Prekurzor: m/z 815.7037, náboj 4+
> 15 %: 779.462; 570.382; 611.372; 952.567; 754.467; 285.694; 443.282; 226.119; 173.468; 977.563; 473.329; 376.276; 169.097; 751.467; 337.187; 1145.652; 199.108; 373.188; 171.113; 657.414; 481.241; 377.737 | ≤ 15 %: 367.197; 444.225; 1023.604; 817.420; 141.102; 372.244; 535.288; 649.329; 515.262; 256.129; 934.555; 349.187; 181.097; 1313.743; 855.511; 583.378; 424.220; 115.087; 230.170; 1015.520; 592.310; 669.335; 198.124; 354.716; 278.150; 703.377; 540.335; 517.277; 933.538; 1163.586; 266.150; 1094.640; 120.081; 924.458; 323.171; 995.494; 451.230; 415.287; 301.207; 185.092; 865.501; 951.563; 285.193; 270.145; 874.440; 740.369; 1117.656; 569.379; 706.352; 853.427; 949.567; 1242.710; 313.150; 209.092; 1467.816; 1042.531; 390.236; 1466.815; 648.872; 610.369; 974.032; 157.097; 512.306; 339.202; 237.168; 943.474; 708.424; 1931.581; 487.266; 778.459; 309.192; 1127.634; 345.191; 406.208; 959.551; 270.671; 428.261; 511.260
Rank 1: [TMT6plex]-AAAPAPAPTPAPAPASPQPQFAAPTPSPPK[TMT6plex] (99%)
Mods: a TMT 6/10/11-plex tag on the N-terminus and a TMT 6/10/11-plex tag on K30 | Monoisotopic mass: 3258.7807 Da | Error: +1.5 ppm | Intensity explained: 83% | Backbone bonds with an ion: 21 of 29 | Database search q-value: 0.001 | Order taken from the database: P8-T9, P10-A11, P14-Q18, P19-F21
Peak assignments: 376.276 (y1) | 473.329 (y2) | 237.168 (y2^2) | 570.382 (y3) | 285.694 (y3^2) | 657.414 (y4) | 754.467 (y5) | 377.737 (y5^2) | 855.511 (y6) | 428.261 (y6^2) | 952.567 (y7) | 1023.604 (y8) | 512.306 (y8^2) | 1094.640 (y9) | 1466.815 (y12) | 974.032 (y17^2) | 301.207 (b1) | 372.244 (b2) | 443.282 (b3) | 540.335 (b4) | 611.372 (b5) | 708.424 (b6) | 779.462 (b7) | 977.563 (b9) | 1145.652 (b11) | 1242.710 (b12) | 1313.743 (b13) | 934.555 (y7-H2O) | 959.551 (b9-H2O) | 1127.634 (b11-H2O) | 415.287 (a3) | 583.378 (a5) | 751.467 (a7) | 949.567 (a9) | 1117.656 (a11) | 141.102 (int(AP-CO)) | 157.097 (int(SP-CO)) | 169.097 (int(AP)) | 171.113 (int(PT-CO)) | 181.097 (int(PT-H2O)) | 185.092 (int(SP)) | 198.124 (int(PQ-CO)) | 199.108 (int(PT)) | 226.119 (int(PQ)) | 256.129 (int(PAS)) | 266.150 (int(PAP)) | 270.145 (int(APT)) | 313.150 (int(SPQ)) | 323.171 (int(PQP)) | 337.187 (int(APAP)) | 367.197 (int(PAPT)) | 373.188 (int(PQF)) | 424.220 (int(PAPAS)) | 444.225 (int(PQFA)) | 451.230 (int(PQPQ)) | 481.241 (int(PASPQ)) | 515.262 (int(PQFAA)) | 535.288 (int(PAPAPT)) | 669.335 (int(PQPQFA)) | 120.081 (imm(F)) | 230.170 (intact tag) | 1467.816 (y12 isotope)

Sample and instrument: Source organism: Thermochaetoides thermophila. Recorded for this sample: strain: CGMCC 3.17990; material: mycelium; medium: CCM medium; time: 3 days growth; temperature: 30, 50 and 55 °C mixed in one TMT set; fraction: 3. The enzyme used for digestion was trypsin. Recorded with HCD fragmentation (instrument: Q Exactive Plus).